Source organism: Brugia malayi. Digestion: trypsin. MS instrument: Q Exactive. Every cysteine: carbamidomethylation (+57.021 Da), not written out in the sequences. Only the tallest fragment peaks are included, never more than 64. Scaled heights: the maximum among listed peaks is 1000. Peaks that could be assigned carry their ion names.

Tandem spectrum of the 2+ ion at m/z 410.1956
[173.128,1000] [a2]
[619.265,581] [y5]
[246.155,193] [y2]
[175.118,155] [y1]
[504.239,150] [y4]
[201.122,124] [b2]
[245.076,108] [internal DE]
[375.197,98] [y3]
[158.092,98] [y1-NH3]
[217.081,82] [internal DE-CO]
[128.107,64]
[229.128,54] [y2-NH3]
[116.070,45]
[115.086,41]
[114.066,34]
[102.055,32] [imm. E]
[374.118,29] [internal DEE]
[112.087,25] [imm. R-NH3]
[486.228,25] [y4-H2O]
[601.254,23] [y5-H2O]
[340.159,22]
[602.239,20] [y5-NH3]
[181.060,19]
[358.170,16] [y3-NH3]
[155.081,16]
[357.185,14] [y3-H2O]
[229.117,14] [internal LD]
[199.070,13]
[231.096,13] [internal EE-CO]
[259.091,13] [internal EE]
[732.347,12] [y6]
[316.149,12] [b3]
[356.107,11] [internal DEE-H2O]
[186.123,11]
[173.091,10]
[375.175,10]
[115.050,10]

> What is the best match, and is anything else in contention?
SLDEEAR
Assignment confidence: almost certain

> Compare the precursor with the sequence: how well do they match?
Compared with the calculated m/z (410.1958), the error amounts to -0.4 ppm.

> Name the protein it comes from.
Myosin heavy chain (Q04009), residues 1325 to 1331 (not unique: other genes encoding it, 1).

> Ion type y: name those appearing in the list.
y1, y2, y3, y4, y5 and y6.

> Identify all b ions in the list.
b2 and b3.